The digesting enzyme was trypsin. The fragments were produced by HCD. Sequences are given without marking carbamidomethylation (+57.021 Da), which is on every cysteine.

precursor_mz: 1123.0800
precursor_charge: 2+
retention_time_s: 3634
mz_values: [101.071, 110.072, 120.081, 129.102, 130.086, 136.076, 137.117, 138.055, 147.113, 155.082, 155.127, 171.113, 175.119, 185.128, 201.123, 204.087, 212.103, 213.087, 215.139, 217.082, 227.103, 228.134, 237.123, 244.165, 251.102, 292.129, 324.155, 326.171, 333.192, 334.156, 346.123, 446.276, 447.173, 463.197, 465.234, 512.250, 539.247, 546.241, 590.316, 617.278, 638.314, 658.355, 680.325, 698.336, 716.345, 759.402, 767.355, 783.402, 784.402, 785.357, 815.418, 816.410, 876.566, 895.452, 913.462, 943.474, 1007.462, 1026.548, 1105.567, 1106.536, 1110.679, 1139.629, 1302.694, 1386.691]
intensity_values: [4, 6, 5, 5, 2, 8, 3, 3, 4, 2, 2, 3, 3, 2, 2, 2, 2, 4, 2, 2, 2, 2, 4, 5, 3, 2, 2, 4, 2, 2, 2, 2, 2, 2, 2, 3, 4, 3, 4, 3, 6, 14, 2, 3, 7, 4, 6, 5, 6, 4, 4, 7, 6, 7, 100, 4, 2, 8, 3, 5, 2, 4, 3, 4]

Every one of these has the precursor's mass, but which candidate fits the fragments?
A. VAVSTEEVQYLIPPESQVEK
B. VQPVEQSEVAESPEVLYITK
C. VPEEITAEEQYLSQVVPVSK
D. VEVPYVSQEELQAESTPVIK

Selected: A, VAVSTEEVQYLIPPESQVEK. Ion matches (b and y): 12 for A, 2 for B, 2 for C and 1 for D.

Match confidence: 99%
Assigned peaks: 101.071 Imm-Q; 129.102 y1-H2O; 130.086 y1-NH3; 136.076 Imm-Y; 147.113 y1; 171.113 b2; 217.082 internal-ES; 227.103 internal-PE; 228.134 internal-VQ; 292.129 internal-QY; 324.155 internal-PPE; 447.173 internal-STEE; 539.247 internal-PPESQ; 590.316 y5; 638.314 internal-PPESQV; 698.336 b7-H2O; 716.345 b7; 815.418 b8; 816.410 y7; 895.452 y8-H2O; 913.462 y8; 943.474 b9; 1026.548 y9; 1106.536 b10; 1139.629 y10; 1302.694 y11